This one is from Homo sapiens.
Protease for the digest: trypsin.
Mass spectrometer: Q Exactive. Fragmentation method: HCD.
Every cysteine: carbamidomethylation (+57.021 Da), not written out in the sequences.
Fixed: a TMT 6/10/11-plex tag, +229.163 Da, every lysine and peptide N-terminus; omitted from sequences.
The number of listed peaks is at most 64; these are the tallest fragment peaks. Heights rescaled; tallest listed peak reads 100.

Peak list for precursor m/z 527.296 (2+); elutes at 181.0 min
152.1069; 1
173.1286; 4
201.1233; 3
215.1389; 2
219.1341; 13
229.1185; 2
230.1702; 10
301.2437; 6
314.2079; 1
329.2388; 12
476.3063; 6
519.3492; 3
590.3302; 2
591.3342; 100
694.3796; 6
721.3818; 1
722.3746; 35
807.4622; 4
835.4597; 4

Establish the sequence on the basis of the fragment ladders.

The precursor at m/z 527.296, charge 2+, has a neutral mass of 1052.577 Da.

b ions: N-terminus first, starting mass one proton (1.007):
b1 329.2388: +328.2315 = V with the terminal +229.16
b2 476.3063: +147.0675 = F
b3 591.3342: +115.0279 = D
b4 722.3746: +131.0404 = M
b5 835.4597: +113.0851 = L/I
Step from the final b ion to the whole peptide (MH+ - H2O): 200.11 = perhaps L/I + S, or T + V (order unknown)

Putting the steps together: VFDML(200.11 Da). This is not a full sequence. Each L may be isoleucine.

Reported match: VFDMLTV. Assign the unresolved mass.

The gap of 200.11 is TV, calculated 200.116.
Total: 1052.578 Da calculated, 1052.577 Da from the precursor.

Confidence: 98%
Matched peaks: 219.1341 is y2 | 329.2388 is b1 | 476.3063 is b2 | 591.3342 is b3 | 722.3746 is b4 | 835.4597 is b5 | 201.1233 is y2-H2O | 314.2079 is y3-H2O | 301.2437 is a1 | 694.3796 is a4 | 807.4622 is a5 | 215.1389 is internal LT | 230.1702 is intact tag